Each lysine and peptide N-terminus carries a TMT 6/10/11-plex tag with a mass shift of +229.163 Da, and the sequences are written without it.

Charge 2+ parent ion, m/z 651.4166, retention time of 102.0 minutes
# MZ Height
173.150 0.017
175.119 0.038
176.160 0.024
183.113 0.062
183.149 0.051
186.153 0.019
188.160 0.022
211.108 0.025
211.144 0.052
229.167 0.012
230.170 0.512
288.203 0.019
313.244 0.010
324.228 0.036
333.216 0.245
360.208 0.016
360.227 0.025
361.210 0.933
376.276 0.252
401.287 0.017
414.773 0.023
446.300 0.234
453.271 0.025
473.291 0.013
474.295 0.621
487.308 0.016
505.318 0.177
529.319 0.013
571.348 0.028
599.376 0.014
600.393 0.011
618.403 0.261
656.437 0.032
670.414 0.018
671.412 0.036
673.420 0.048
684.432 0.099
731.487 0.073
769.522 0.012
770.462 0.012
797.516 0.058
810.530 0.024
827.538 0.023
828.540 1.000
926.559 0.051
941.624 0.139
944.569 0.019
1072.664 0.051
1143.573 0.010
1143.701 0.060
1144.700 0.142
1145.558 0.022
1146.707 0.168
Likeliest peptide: MIPILEK (low) or MLPILEK (low)
I/L variants: identical fragment masses.
Peaks accounted for, taking the likeliest candidate: y5 (828.54), b1 (361.21), b2 (474.30), whole tag (230.17), y3 (618.40), y1 (376.28), a1 (333.22), a2 (446.30), y2 (505.32), y6 (941.62), b4 (684.43), y4 (731.49), b5 (797.52), internal IP (211.14), internal IP-CO (183.15), b6 (926.56), internal IPI (324.23), a4 (656.44), b3 (571.35), internal PILE (453.27), y5-H2O (810.53), y5++ (414.77), y2-H2O (487.31), a5 (769.52), y3-H2O (600.39)

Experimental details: Organism(s): Drosophila melanogaster. Cleaved with trypsin. The instrument was Orbitrap Fusion, and the fragmentation method was HCD.